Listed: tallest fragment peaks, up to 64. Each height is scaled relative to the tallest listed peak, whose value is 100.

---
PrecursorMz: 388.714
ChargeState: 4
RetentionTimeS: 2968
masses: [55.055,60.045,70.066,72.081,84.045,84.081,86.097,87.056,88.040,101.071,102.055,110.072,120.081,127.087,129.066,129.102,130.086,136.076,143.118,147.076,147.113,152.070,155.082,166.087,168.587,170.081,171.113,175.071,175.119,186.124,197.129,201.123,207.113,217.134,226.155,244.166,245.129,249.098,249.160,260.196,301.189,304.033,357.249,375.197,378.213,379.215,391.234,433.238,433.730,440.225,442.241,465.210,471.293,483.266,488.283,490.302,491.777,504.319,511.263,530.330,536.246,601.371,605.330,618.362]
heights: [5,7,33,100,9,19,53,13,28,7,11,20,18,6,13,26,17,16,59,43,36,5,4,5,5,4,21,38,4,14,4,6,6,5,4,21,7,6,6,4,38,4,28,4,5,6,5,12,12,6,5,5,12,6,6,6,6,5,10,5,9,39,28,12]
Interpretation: NVREAVQHFGGPLK
Confidence: confident, 99%
Theoretical neutral mass: 1550.8318 Da
Explained intensity: 57%
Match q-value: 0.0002
Organism: Cryptococcus neoformans
Neutral mass: 1550.827 Da
Stretches of unproven order: N1-A5
Matched peaks: 70.066 = P immonium; 72.081 = V immonium; 84.045 = E-H2O immonium; 84.081 = K-NH3 immonium; 86.097 = L/I immonium; 87.056 = a1; 101.071 = Q immonium; 102.055 = E immonium; 110.072 = H immonium; 120.081 = F immonium; 127.087 = internal GP-CO; 129.102 = y1-H2O; 130.086 = y1-NH3; 143.118 = internal AV-CO; 147.113 = y1; 155.082 = internal GP; 171.113 = internal AV; 186.124 = a2; 260.196 = y2; 357.249 = y3; 378.213 = y7 2+; 433.730 = y8-NH3 2+; 442.241 = y8 2+; 471.293 = y5; 483.266 = y9-NH3 2+; 491.777 = y9 2+; 618.362 = y6

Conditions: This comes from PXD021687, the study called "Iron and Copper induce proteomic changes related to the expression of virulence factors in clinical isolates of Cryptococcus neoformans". The sample comes from Cryptococcus neoformans VNI. Conditions of this sample: strain: clinical isolate 2807 (VNI); material: cytoplasmic protein extract of yeast cells; medium: minimal medium. Proteins were proteolysed with trypsin. Data were collected on Q Exactive HF.